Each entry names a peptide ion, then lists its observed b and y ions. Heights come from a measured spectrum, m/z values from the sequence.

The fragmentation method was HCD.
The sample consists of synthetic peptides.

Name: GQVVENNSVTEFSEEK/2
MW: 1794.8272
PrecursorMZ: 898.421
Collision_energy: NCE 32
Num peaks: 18
147.113 5 y1+
186.087 100 b2+
276.155 12 y2+
285.156 60 b3+
384.224 6 b4+
405.198 4 y3+
492.230 22 y4+
513.267 3 b5+
639.298 34 y5+
768.341 17 y6+
869.389 46 y7+
968.457 13 y8+
1055.489 18 y9+
1169.532 13 y10+
1283.575 23 y11+
1412.618 28 y12+
1511.686 19 y13+
1610.754 5 y14+

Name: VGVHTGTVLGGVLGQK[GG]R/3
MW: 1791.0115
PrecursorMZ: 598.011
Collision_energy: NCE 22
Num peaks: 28
157.097 10 b2+
175.119 5 y1+
256.166 2 b3+
301.672 5 y4++
358.214 35 y5++
407.748 8 y6++
417.257 8 y2+
436.259 6 y7++
461.261 3 b10++
464.770 13 y8++
489.772 29 b11++
521.312 6 y9++
539.306 34 b12++
545.315 12 y3+
595.848 19 b13++
602.337 100 y4+
700.404 5 y13++
715.421 61 y5+
751.410 17 b8+
768.934 4 y14++
809.457 6 b16++
814.489 7 y6+
864.494 13 b9+
871.511 7 y7+
921.515 6 b10+
928.532 15 y8+
978.537 35 b11+
1077.605 32 b12+

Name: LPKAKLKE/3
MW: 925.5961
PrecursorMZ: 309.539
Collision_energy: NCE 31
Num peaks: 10
148.060 49 y1+
276.155 88 y2+
339.239 5 b3+
358.737 22 y6++
389.239 43 y3+
407.263 50 y7++
517.334 29 y4+
538.371 10 b5+
588.372 100 y5+
716.466 84 y6+

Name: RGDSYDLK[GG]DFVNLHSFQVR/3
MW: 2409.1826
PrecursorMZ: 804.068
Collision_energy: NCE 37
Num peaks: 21
175.119 19 y1+
274.187 3 y2+
329.157 16 b3+
387.206 17 y6++
402.246 5 y3+
416.189 16 b4+
549.314 13 y4+
579.252 7 b5+
636.346 63 y5+
694.279 100 b6+
773.405 58 y6+
807.363 37 b7+
886.489 27 y7+
1000.532 52 y8+
1049.501 9 b8+
1099.601 18 y9+
1164.528 24 b9+
1246.669 6 y10+
1311.596 3 b10+
1361.696 7 y11+
1524.708 3 b12+

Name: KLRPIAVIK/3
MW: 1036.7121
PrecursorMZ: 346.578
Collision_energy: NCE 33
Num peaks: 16
147.113 100 y1+
242.186 8 b2+
260.197 37 y2+
304.716 4 b5++
320.723 3 y6++
340.234 9 b6++
359.265 4 y3+
389.769 4 b7++
398.287 9 b3+
398.774 6 y7++
430.302 12 y4+
455.316 37 y8++
608.424 6 b5+
640.439 5 y6+
679.461 46 b6+
778.530 22 b7+

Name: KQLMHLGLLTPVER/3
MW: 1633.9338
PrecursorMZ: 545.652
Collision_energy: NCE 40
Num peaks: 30
175.119 57 y1+
250.645 23 y4++
251.146 15 b4++
257.161 5 b2+
301.169 3 y5++
304.162 8 y2+
319.676 23 b5++
370.245 5 b3+
376.218 7 b6++
403.230 16 y3+
404.729 33 b7++
461.271 8 b8++
500.283 100 y4+
501.285 40 b4+
517.813 1 b9++
567.835 6 y10++
568.336 3 b10++
601.330 48 y5+
638.344 43 b5+
714.414 40 y6+
751.428 3 b6+
808.450 10 b7+
827.499 13 y7+
884.520 67 y8+
921.534 7 b8+
997.604 18 y9+
1034.618 2 b9+
1134.663 4 y10+
1135.666 2 b10+
1265.703 2 y11+

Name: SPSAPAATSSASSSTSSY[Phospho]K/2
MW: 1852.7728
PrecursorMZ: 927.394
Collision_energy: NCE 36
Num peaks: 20
147.113 6 y1+
185.092 82 b2+
272.124 61 b3+
343.161 35 b4+
390.142 36 y2+
477.174 42 y3+
511.251 9 b6+
564.207 57 y4+
665.254 32 y5+
752.286 49 y6+
756.317 39 y15++
839.318 62 y7+
926.350 74 y8+
997.387 44 y9+
1084.419 64 y10+
1171.451 58 y11+
1272.499 72 y12+
1343.536 48 y13+
1414.573 33 y14+
1511.626 100 y15+

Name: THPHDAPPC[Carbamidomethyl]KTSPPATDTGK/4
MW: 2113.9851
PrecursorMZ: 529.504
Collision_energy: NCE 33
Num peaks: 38
147.113 10 y1+
204.134 13 y2+
237.116 9 b4++
239.114 72 b2+
294.630 95 b5++
305.182 50 y3+
330.148 61 b6++
336.167 5 b3+
345.177 13 y7++
378.675 32 b7++
393.703 53 y8++
420.209 15 y4+
443.872 5 b12+++
473.226 8 b4+
476.223 8 b13+++
486.242 29 y14+++
507.217 6 b9++
521.257 36 y5+
548.263 7 y16+++
551.791 3 y11++
588.253 23 b5+
592.294 40 y6+
593.949 3 y17+++
626.300 6 y18+++
631.806 7 y12++
659.290 79 b6+
665.304 10 b12++
680.332 42 y13++
689.346 100 y7+
728.859 58 y14++
756.342 3 b7+
764.377 5 y15++
786.399 57 y8+
821.891 5 y16++
873.431 22 y9+
956.436 2 b18++
974.479 18 y10+
1102.574 7 y11+

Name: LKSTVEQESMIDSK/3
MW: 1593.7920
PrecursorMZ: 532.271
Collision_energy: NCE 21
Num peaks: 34
147.113 4 y1+
234.145 28 y2+
242.186 18 b2+
265.171 1 b5++
297.152 5 y5++
329.218 1 b3+
329.692 22 b6++
340.668 13 y6++
349.172 27 y3+
393.721 30 b7++
405.189 4 y7++
430.266 4 b4+
458.243 36 b8++
462.256 38 y4+
469.218 24 y8++
501.759 13 b9++
529.334 25 b5+
533.740 14 y9++
567.279 6 b10++
583.274 2 y10++
593.296 41 y5+
623.821 1 b11++
658.377 31 b6+
677.314 12 y12++
680.328 100 y6+
681.334 48 b12++
741.361 11 y13++
786.436 17 b7+
809.371 59 y7+
915.478 9 b8+
937.430 15 y8+
1002.510 4 b9+
1066.472 2 y9+
1133.551 2 b10+

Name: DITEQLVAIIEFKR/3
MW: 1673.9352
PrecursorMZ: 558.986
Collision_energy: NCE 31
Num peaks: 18
175.119 14 y1+
229.118 43 b2+
330.166 12 b3+
346.708 10 y5++
438.769 15 y7++
450.282 12 y3+
488.303 12 y8++
544.845 18 y9++
579.325 26 y4+
608.874 38 y10++
673.396 18 y11++
692.409 48 y5+
723.919 100 y12++
805.493 36 y6+
876.530 90 y7+
975.599 53 y8+
1088.683 28 y9+
1216.741 7 y10+

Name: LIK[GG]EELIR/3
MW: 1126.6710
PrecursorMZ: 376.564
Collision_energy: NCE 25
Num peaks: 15
175.119 41 y1+
201.147 7 y3++
227.175 32 b2+
235.160 10 b3++
288.203 82 y2+
299.682 4 b4++
364.203 3 b5++
401.287 82 y3+
451.259 100 y6++
469.313 7 b3+
507.801 38 y7++
530.330 62 y4+
659.372 62 y5+
727.398 14 b5+
901.510 6 y6+

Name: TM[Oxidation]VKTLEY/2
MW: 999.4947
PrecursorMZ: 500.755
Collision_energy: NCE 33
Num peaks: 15
182.081 100 y1+
249.090 38 b2+
311.124 5 y2+
345.696 2 b6++
348.159 17 b3+
410.218 3 b7++
424.208 1 y3+
476.254 7 b4+
525.255 3 y4+
577.301 11 b5+
653.350 13 y5+
690.385 13 b6+
752.419 22 y6+
819.428 13 b7+
899.454 5 y7+

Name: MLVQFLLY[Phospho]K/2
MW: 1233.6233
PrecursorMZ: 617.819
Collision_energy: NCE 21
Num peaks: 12
147.113 12 y1+
245.132 73 b2+
344.200 29 b3+
390.142 23 y2+
472.259 13 b4+
495.757 59 y7++
503.227 12 y3+
616.311 32 y4+
763.379 57 y5+
891.438 43 y6+
990.506 100 y7+
1103.590 12 y8+

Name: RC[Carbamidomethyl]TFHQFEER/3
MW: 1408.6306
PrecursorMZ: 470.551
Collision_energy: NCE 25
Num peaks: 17
175.119 17 y1+
304.162 42 y2+
351.661 69 b5++
354.669 11 y5++
415.690 98 b6++
418.187 10 b3+
423.199 23 y6++
433.204 23 y3+
489.224 19 b7++
553.745 36 b8++
565.255 71 b4+
580.273 100 y4+
618.267 17 b9++
627.272 6 y9++
702.314 67 b5+
708.331 90 y5+
845.390 8 y6+